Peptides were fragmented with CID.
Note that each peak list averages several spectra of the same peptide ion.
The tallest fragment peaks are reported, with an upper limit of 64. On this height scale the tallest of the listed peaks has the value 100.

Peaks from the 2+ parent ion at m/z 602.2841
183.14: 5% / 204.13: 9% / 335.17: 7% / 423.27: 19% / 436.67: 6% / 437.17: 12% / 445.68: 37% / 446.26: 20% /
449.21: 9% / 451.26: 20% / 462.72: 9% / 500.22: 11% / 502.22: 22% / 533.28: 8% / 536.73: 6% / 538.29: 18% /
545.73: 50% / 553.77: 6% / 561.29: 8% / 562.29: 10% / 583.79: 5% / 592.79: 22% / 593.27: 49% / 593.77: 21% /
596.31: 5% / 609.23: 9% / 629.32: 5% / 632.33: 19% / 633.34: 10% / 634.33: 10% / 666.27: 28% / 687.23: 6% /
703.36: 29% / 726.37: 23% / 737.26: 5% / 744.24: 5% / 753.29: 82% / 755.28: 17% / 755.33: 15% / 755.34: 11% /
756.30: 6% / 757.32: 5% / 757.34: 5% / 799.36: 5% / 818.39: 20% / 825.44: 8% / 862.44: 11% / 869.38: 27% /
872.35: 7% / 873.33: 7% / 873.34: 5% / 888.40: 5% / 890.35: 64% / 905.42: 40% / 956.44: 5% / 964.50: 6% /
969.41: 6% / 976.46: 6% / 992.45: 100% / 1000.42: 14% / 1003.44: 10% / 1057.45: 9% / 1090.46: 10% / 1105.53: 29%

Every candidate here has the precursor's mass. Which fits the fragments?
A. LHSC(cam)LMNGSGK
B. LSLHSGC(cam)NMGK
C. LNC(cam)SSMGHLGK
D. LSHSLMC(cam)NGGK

Choose B, LSLHSGC(cam)NMGK.

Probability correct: 99%
Peak assignments: y2 at 204.13, y3 at 335.17, a4 at 423.27, y8-H2O^2+ at 436.67, y8-NH3^2+ at 437.17, y8^2+ at 445.68, y4 at 449.21, b4 at 451.26, y9^2+ at 502.22, y10-H2O^2+ at 536.73, b5 at 538.29, y10^2+ at 545.73, precursor-H2O^2+ at 593.27, precursor-NH3^2+ at 593.77, y5 at 609.23, y6 at 666.27, y7 at 753.29, b7 at 755.34, b8 at 869.38, y8-NH3 at 873.33, y8 at 890.35, b9 at 1000.42, y9 at 1003.44, b10 at 1057.45, y10 at 1090.46